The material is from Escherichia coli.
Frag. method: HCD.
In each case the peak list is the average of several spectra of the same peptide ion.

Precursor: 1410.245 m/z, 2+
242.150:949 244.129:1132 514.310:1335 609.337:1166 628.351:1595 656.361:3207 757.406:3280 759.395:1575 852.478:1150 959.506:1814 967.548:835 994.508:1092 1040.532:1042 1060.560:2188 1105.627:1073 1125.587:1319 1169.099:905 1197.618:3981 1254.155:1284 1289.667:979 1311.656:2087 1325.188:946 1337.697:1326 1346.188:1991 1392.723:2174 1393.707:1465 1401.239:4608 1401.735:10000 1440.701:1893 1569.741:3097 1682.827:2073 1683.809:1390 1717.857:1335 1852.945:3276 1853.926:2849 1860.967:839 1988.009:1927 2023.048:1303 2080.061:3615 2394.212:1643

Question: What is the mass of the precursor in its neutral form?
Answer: A neutral mass of 2818.475 Da follows from (m/z − 1.00728) × 2.

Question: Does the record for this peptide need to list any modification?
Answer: No, nothing to report.

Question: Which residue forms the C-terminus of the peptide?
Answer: Lysine, i.e. K.

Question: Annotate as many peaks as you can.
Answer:
ion	m/z
b3	242.150
y5	514.310
b8-H2O	609.337
y6	628.351
y7	759.395
y9	959.506
b12	967.548
y20++	1040.532
y10	1060.560
y22++	1125.587
y23++	1169.099
y11	1197.618
y25++	1254.155
y26++	1289.667
y12	1311.656
y27++	1325.188
precursor-H2O++	1401.239
precursor-NH3++	1401.735
y13	1440.701
y14	1569.741
y15	1682.827
y15 iso1	1683.809
y17	1852.945
y17 iso1	1853.926
b20	1860.967
y19	2023.048
y20	2080.061
y24	2394.212

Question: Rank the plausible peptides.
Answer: IGAAIGSGIGGLGLIEENHTSLMNGGPRK, very strong

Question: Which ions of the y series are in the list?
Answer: y5, y6, y7, y9, y10, y11, y12, y13, y14, y15, y17, y19, y20, y22, y23, y24, y25, y26 and y27.